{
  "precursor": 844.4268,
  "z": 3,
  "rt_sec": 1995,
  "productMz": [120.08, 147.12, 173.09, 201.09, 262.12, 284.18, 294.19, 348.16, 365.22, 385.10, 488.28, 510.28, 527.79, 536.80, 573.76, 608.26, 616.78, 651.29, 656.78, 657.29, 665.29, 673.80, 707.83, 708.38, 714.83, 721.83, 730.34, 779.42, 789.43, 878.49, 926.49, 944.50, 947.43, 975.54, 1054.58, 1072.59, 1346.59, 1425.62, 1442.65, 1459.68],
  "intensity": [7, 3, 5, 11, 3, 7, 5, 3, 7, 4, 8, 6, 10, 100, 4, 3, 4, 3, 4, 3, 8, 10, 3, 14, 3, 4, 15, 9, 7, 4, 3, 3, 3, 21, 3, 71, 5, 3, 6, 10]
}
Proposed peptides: {"AEFNDNKQNNGNIPPVAPTPEHK": 0.99}
Elemental formula: C109H167N33O37
Mass error: +15.2 ppm
Matched intensity: 90%
Precursor neutral mass: 2530.259 Da
Residues whose order the peaks leave open: A1-E2, N4-Q8, N9-G11, P18-T19, P20-E21
Assignments:
y10(2+): 536.80
y10: 1072.59
y9: 975.54
b13(2+): 730.34
y6: 708.38
b2: 201.09
b12(2+): 673.80
b13: 1459.68
y10-18(2+): 527.79
y7: 779.42
b12-17(2+): 665.29
y9(2+): 488.28
immonium F: 120.08
int. PPVA: 365.22
y2: 284.18
y4: 510.28
b13-17: 1442.65
int. PPV: 294.19
b12: 1346.59
a2: 173.09
b11(2+): 616.78
b13-17(2+): 721.83
y8: 878.49
y10-18: 1054.58
b8: 947.43
y1: 147.12
b3: 348.16
b11-17(2+): 608.26
int. FN: 262.12

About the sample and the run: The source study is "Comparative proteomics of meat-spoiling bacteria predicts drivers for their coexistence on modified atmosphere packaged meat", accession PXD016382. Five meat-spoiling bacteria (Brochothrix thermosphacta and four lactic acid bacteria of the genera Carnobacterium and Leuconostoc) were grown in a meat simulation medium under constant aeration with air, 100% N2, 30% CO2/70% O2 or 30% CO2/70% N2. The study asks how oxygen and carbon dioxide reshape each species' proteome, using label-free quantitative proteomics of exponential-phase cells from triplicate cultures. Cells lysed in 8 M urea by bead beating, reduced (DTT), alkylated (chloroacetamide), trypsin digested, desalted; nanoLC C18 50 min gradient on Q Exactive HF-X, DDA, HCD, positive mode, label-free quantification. The sample: material: bacterial cells; medium: meat simulation medium; time: exponential growth phase. Digestion protease: trypsin. MS/MS on Q Exactive HF-X, fragmentation by HCD.